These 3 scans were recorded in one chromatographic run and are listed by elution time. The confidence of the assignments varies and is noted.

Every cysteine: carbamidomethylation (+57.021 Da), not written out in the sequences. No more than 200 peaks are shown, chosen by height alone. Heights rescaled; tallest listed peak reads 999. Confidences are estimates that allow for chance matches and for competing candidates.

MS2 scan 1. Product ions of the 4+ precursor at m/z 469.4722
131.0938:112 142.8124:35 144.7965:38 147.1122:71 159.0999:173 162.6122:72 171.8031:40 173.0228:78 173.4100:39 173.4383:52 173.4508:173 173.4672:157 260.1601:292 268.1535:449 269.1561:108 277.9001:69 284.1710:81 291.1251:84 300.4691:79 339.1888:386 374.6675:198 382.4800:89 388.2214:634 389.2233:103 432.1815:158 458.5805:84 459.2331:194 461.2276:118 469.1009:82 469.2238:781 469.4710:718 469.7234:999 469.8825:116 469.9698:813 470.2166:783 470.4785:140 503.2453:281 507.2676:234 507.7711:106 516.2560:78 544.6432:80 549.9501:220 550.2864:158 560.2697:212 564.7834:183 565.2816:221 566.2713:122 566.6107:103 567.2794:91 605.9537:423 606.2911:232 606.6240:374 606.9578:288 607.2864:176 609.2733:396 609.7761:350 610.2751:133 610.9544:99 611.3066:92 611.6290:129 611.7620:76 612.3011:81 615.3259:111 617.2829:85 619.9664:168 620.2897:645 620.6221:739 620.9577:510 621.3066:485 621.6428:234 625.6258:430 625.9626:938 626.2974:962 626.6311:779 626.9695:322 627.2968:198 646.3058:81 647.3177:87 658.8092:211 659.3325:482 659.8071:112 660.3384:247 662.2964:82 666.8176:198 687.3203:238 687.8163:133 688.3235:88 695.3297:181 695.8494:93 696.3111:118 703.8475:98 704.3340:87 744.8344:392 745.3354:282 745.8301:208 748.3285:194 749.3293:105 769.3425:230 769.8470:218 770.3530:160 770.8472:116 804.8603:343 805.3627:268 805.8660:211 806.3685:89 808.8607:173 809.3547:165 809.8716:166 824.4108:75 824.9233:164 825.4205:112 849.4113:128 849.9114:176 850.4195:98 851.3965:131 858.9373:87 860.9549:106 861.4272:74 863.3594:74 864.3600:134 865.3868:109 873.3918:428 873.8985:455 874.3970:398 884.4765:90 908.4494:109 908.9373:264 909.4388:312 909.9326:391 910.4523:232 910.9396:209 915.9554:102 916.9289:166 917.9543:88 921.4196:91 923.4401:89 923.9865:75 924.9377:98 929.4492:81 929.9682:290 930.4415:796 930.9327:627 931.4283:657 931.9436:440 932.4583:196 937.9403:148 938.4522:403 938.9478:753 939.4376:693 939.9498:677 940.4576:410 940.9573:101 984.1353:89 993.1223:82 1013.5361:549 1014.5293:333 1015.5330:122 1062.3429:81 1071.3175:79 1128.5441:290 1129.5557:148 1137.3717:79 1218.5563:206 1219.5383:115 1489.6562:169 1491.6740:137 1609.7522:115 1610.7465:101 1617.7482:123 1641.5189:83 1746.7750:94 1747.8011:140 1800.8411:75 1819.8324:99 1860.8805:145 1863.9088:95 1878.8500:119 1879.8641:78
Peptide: no confident match

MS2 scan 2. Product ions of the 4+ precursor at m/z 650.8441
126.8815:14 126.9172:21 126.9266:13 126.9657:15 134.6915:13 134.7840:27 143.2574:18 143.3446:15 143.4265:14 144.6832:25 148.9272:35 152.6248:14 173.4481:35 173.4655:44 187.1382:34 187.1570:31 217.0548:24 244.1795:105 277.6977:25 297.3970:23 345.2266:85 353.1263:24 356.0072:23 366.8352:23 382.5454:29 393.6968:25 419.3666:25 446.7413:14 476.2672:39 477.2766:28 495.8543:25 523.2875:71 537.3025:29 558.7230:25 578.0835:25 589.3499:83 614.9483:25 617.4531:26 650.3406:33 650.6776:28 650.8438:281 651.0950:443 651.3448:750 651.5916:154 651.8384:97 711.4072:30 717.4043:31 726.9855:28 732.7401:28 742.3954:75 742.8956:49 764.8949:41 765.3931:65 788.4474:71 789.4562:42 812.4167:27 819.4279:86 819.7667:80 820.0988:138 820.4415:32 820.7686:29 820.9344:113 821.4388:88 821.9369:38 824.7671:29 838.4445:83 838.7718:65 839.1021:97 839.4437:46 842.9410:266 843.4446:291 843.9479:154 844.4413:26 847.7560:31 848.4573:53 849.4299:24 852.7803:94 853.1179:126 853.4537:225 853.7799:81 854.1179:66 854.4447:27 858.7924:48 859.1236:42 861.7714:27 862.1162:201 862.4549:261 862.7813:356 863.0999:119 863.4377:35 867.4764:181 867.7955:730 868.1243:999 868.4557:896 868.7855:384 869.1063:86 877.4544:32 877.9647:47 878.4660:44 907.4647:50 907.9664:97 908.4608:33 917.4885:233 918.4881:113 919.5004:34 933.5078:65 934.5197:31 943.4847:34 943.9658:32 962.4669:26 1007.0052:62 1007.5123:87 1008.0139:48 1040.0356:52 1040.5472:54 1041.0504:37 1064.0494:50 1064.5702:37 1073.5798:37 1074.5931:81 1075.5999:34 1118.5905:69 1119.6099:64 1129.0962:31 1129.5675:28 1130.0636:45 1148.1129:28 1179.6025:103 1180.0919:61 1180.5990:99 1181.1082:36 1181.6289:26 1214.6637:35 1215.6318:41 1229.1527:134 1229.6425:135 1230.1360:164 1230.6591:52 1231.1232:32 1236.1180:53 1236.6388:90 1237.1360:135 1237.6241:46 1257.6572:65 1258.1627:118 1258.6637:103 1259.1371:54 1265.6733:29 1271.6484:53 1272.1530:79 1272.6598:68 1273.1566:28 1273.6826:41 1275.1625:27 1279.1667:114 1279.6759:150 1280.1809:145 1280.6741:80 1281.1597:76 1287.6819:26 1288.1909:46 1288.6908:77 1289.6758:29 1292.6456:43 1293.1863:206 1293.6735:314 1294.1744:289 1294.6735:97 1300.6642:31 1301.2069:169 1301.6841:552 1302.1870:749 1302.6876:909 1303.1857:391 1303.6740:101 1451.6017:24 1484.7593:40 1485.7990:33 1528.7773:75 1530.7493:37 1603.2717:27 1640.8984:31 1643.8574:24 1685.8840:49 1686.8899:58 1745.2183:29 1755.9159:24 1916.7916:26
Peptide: not identified

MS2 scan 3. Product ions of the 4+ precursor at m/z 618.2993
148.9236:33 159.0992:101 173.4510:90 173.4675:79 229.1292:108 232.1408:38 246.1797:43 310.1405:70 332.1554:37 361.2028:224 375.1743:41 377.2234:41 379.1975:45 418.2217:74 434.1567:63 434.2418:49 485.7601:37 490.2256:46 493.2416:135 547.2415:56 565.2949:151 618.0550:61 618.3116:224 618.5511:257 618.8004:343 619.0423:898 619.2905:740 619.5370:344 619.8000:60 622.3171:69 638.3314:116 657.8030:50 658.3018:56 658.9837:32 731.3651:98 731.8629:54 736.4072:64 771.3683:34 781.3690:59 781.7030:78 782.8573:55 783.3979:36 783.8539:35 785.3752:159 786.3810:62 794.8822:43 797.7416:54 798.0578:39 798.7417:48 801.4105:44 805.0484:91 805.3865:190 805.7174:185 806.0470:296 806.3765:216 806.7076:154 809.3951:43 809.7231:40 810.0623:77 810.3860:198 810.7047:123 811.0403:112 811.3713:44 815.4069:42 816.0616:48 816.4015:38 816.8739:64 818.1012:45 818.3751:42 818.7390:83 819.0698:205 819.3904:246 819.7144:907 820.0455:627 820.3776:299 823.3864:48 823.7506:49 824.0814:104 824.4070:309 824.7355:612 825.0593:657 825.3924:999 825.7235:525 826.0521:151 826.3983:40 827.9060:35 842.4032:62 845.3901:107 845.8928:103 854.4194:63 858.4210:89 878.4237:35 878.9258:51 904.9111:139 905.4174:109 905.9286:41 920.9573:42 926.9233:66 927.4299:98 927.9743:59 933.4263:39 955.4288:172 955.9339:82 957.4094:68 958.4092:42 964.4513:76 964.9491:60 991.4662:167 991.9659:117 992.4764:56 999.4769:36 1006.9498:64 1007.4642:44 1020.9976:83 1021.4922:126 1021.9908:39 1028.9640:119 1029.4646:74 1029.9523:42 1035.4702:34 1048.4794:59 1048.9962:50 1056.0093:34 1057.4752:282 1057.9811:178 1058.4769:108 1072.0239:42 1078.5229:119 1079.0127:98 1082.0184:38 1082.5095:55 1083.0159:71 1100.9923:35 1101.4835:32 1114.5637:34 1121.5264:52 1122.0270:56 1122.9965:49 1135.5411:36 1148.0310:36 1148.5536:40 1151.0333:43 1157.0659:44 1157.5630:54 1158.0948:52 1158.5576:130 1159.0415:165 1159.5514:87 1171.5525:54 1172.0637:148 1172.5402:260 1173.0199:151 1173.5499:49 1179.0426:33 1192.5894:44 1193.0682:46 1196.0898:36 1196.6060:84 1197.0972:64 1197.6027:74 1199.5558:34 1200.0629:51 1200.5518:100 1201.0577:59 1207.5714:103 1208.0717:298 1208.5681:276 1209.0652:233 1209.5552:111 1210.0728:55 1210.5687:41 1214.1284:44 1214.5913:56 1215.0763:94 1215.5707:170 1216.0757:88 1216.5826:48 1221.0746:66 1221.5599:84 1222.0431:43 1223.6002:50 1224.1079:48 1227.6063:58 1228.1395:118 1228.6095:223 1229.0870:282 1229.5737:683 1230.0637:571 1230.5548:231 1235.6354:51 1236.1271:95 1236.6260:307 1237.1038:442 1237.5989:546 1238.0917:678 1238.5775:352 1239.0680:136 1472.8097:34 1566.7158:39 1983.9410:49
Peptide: not identified

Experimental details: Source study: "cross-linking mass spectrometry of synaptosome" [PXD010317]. Organism(s): Mus musculus. The proteins underwent trypsin digestion. Acquisition: ETD on LTQ Orbitrap Elite.